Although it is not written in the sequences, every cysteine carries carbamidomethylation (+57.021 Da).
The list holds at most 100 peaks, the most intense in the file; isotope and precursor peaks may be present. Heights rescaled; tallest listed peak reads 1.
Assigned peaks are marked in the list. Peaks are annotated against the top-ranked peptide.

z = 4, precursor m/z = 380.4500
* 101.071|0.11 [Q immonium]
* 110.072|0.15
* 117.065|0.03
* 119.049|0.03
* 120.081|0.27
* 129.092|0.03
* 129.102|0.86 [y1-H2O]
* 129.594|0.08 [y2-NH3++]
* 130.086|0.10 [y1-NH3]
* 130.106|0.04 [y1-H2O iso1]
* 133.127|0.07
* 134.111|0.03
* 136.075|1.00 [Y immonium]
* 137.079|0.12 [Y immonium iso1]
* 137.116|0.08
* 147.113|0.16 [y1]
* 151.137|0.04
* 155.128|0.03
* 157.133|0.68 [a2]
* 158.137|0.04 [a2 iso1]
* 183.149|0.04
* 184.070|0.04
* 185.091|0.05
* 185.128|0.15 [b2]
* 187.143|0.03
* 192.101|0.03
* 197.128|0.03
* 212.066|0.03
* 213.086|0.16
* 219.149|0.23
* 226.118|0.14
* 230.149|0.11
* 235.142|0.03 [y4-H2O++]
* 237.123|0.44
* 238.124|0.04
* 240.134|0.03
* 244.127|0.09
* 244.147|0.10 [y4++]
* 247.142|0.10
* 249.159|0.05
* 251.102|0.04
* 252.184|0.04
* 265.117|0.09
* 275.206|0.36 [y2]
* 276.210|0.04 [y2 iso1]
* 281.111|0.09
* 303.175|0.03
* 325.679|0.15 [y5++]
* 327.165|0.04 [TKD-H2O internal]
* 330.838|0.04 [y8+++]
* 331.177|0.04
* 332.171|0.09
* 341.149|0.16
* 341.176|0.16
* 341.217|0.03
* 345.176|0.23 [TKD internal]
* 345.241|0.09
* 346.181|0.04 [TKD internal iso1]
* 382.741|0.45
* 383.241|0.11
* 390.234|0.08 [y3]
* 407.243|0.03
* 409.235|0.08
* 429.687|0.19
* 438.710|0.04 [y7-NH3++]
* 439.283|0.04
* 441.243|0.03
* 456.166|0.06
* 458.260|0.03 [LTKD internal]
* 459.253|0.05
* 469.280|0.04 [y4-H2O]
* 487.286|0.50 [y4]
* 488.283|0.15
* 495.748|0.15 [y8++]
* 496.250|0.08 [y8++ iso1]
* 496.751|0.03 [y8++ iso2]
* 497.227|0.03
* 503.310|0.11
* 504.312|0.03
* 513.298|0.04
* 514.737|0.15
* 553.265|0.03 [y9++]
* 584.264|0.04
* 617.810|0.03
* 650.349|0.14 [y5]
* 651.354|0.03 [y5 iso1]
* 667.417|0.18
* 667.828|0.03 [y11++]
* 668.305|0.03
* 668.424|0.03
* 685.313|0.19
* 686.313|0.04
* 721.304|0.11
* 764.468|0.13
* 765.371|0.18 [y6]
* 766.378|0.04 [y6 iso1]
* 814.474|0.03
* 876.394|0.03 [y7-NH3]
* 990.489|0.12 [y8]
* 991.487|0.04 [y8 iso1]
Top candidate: ALTKDPQDYPDKK (confidence 0.99)
Modified residues: none
Mass error: -1.1 ppm
Share of listed intensity explained: 52%
Cleavages seen: 9 of 12
Source protein: DNA polymerase alpha catalytic subunit (POLA1, P09884)
Position in protein: 1138-1150
Neutral mass: 1517.771 Da

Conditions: The sample derives from Homo sapiens. Cleavage enzyme: trypsin. Fragmentation type: HCD.